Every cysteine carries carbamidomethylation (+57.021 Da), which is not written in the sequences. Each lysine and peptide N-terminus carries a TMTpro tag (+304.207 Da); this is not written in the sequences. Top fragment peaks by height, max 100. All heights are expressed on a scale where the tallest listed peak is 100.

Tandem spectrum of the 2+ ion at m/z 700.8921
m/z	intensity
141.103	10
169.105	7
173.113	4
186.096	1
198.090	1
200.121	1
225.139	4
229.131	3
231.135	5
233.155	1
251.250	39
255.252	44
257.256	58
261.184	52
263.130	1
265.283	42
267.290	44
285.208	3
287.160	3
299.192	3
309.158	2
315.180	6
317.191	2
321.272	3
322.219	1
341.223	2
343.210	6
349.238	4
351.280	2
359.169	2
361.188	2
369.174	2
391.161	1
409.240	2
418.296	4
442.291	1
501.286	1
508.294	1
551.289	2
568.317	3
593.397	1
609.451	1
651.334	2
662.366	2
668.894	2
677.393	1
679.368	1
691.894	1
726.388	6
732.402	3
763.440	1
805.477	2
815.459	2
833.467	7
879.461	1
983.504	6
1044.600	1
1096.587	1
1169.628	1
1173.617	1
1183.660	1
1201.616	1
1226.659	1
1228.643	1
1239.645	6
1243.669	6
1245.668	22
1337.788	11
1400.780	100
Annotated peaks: 568.317 -> y6; 726.388 -> y8 +GT; 983.504 -> y10 +QE; 418.296 -> b1 +L; 833.467 -> b5; 1169.628 -> b9; 1226.659 -> b10 +G; 551.289 -> y6-NH3; 815.459 -> b5-H2O; 691.894 -> prec-H2O++; 1400.780 -> prec
Suggested sequence: LQEGTPAAPGR
Assignment confidence: 90%
Modified residues: only the fixed ones
Calculated mass: 1399.7744 Da
Precursor error: -3.4 ppm
Matched intensity: 23%
From protein: Treacle protein isoform X2 (Tcof1, A0A9J7GTW8)
Precursor neutral mass: 1399.770 Da

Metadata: The specimen is from Cricetulus griseus. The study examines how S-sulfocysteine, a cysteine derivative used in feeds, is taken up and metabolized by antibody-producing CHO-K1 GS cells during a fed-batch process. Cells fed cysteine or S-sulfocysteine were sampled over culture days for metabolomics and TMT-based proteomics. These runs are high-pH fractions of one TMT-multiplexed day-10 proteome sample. The sample: run type: fraction series; strain: CHO-K1 GS; material: cells; extract: tryptic peptides, high pH reversed-phase fraction; fraction: fraction 2. Enzyme: trypsin. What were the spectra measured on? timsTOF Pro.